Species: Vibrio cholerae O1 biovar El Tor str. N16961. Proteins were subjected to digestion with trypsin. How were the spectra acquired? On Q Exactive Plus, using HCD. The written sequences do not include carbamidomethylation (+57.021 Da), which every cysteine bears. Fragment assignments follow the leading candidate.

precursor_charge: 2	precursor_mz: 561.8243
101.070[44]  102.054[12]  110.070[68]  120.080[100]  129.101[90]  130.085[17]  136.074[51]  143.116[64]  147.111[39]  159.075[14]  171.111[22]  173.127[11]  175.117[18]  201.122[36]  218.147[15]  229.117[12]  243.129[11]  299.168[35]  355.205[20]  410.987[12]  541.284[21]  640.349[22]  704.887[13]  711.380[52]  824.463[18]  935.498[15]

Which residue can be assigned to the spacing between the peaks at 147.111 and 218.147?
Measured gap 71.036 versus residue mass 71.037: a match to alanine (A).

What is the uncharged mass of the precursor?
1121.634 Da, obtained as 2 × (m/z − 1.00728).

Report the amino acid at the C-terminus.
K = lysine.

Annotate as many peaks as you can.
y1+ +K 147.111
y2+ +A 218.147
y3+ +H 355.205
y4+ +W 541.284
y5+ +V 640.349
y6+ +A 711.380
y7+ +L 824.463
b2+ +AV 171.111
b3+ +Q 299.168
y1-H2O+ 129.101
y1-NH3+ 130.085
y2-NH3+ 201.122
y8-NH3+ 935.498
a2+ 143.116
imm Q 101.070
imm H 110.070

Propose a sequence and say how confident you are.
AVQLAVWHAK
Est. probability: 0.99

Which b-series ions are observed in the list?
b2 and b3.

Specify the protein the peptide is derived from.
Universal stress protein (VC_0428, Q9KUT7), residues 20 to 29.